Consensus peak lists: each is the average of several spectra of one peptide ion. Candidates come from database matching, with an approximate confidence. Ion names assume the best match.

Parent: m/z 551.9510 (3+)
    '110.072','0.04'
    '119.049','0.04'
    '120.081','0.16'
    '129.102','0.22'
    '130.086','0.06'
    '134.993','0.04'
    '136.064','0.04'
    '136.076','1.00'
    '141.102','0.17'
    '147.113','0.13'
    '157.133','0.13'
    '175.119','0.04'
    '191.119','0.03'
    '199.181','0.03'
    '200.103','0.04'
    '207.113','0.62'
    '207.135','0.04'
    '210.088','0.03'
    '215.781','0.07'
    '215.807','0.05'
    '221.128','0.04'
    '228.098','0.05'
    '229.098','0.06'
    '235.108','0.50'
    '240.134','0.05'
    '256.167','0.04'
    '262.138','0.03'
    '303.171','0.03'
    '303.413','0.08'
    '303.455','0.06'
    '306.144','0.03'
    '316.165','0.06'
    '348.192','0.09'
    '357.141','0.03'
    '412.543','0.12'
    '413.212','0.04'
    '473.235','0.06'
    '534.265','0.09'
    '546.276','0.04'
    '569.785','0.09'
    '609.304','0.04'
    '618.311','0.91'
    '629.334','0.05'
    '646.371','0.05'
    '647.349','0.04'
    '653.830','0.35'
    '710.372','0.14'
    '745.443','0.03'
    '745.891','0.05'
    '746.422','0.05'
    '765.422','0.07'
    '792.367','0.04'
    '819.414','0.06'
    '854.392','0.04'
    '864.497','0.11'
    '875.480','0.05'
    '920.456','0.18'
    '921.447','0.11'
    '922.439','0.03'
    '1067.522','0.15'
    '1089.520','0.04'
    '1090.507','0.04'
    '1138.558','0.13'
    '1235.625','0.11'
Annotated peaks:
m/z 147.113: y1+
m/z 262.138: y2+
m/z 473.235: y4+
m/z 629.334: y5+
m/z 819.414: y6+
m/z 920.456: y7+
m/z 1067.522: y8+
m/z 534.265: y8++
m/z 1138.558: y9+
m/z 569.785: y9++
m/z 1235.625: y10+
m/z 618.311: y10++
m/z 653.830: y11++
m/z 710.372: y12++
m/z 745.891: y13++
m/z 235.108: b2+
m/z 348.192: b3+
m/z 129.102: y1-H2O+
m/z 130.086: y1-NH3+
m/z 609.304: y10-H2O++
m/z 207.113: a2+
m/z 546.276: precursor-NH3+++
m/z 240.134: int. APA
m/z 256.167: int. AIA
m/z 316.165: int. PAF
m/z 120.081: imm. F
m/z 136.076: imm. Y
m/z 921.447: y7+ isotope
m/z 922.439: y7+ 2nd isotope
ID: YAIAPAFTW[Trp->Kynurenin]RPNDK (firm, 99%)
Elemental formula: C77H112N20O21 | Cleavages seen: 12 of 13 | Order taken from the database: P11-N12

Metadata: The sample originates from Escherichia coli. Ions fragmented via HCD.